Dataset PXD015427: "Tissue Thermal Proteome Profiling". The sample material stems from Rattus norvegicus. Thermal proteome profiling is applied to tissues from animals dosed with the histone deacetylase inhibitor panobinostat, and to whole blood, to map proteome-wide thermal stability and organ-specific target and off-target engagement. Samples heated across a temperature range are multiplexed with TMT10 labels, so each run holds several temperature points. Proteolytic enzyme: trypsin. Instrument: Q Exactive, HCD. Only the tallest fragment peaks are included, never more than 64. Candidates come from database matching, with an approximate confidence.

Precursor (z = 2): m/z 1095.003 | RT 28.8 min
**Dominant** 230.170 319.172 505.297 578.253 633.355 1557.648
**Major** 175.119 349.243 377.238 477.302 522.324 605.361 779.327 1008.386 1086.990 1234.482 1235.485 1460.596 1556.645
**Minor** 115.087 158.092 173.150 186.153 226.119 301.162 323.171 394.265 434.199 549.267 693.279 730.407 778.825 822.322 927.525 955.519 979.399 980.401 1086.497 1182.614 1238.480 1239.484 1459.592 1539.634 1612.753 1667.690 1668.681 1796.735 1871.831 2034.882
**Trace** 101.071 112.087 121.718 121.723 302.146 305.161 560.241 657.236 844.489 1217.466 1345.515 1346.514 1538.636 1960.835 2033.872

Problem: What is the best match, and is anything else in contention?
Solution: (tmt)-FQQPPQPEGEEDGSDGSR
Reliability: 0.99

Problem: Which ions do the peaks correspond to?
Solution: 633.355 = b3, 319.172 = y3, 505.297 = b2, 578.253 = y6, 230.170 = intact tag, 605.361 = a3, 377.238 = b1, 1235.485 = y12 13C, 1556.645 = y15, 349.243 = a1, 1234.482 = y12, 1460.596 = y14 13C, 175.119 = y1, 477.302 = a2, 1008.386 = y10, 955.519 = b6, 778.825 = y15++, 1459.592 = y14, 323.171 = int(QPP), 693.279 = y7, 822.322 = y8, 158.092 = y1-NH3, 730.407 = b4, 226.119 = int(QP), 927.525 = a6, 549.267 = int(PPQPE), 434.199 = y4, 1667.690 = y16-NH3, 301.162 = y3-H2O, 302.146 = y3-NH3, 1346.514 = y13-NH3 13C, 101.071 = immonium Q, 560.241 = y6-H2O, 1538.636 = y15-H2O, 1345.515 = y13-NH3, 657.236 = int(PEGEED), 112.087 = immonium R-NH3

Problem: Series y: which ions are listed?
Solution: y1, y3, y4, y6, y7, y8, y10, y12, y14 and y15.

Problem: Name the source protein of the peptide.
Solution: tRNA (cytosine(34)-C(5))-methyltransferase (Nsun2, D4A3S8), residues 35 to 52.

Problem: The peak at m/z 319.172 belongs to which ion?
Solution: The signal at m/z 319.172 is annotated y3: the last 3 residues (GSR), charge 1+.